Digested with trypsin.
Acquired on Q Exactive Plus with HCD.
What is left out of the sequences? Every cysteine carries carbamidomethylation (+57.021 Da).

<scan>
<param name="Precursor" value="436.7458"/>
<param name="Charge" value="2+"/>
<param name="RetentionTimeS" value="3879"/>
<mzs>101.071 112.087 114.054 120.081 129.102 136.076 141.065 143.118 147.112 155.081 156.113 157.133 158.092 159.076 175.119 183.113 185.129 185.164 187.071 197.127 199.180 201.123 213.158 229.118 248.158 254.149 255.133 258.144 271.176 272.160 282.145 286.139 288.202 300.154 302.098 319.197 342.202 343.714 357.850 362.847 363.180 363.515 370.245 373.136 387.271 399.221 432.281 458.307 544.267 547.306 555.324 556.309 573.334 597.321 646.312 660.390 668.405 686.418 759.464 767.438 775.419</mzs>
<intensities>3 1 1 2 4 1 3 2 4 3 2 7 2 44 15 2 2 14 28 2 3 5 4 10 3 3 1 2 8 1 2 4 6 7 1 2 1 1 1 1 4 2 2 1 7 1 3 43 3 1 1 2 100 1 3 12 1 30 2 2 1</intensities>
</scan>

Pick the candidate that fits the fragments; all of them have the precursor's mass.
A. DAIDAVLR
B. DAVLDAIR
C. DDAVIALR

Answer: A
b and y ion matches: 9 for A, 7 for B and 3 for C.

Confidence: very strong, 99%
Marked peaks: 573.334: y5, 159.076: a2, 458.307: y4, 686.418: y6, 187.071: b2, 175.119: y1, 185.164: internal VL-28, 229.118: internal ID, 271.176: y2-17, 157.133: internal AI-28, 387.271: y3, 300.154: b3, 288.202: y2, 201.123: internal ID-28, 213.158: internal VL, 286.139: internal DAV, 370.245: y3-17, 556.309: y5-17, 158.092: y1-17, 185.129: internal AI, 282.145: b3-18, 668.405: y6-18, 399.221: internal IDAV, 555.324: y5-18, 112.087: immonium R-17, 272.160: a3, 343.714: y6^2+